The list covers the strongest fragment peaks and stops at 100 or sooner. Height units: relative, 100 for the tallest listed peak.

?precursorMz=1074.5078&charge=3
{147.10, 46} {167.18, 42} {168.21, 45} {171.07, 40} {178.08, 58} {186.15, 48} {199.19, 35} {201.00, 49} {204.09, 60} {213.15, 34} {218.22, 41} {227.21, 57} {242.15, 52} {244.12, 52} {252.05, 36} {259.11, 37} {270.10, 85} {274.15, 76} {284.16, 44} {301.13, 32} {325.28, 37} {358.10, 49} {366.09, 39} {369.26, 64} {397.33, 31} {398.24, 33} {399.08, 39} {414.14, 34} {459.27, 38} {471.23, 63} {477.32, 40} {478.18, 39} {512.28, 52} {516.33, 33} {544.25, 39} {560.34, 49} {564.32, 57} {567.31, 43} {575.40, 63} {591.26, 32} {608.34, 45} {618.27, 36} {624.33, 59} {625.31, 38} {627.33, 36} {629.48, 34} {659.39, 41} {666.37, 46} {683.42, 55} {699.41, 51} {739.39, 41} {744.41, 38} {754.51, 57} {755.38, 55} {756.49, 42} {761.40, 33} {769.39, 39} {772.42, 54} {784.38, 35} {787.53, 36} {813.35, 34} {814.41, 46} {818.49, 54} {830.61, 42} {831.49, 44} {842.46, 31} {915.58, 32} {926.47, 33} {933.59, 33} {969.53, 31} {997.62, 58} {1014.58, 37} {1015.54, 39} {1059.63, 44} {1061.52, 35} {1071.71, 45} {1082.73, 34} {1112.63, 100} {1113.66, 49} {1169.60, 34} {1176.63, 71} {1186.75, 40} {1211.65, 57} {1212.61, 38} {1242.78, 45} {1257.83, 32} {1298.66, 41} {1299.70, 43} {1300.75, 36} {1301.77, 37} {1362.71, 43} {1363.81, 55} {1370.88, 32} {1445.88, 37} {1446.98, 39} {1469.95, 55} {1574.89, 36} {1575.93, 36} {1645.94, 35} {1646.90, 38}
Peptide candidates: unidentified

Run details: The peptides come from proteins digested with trypsin. Acquired with HCD fragmentation. Fragment m/z values are accurate only to about 0.5.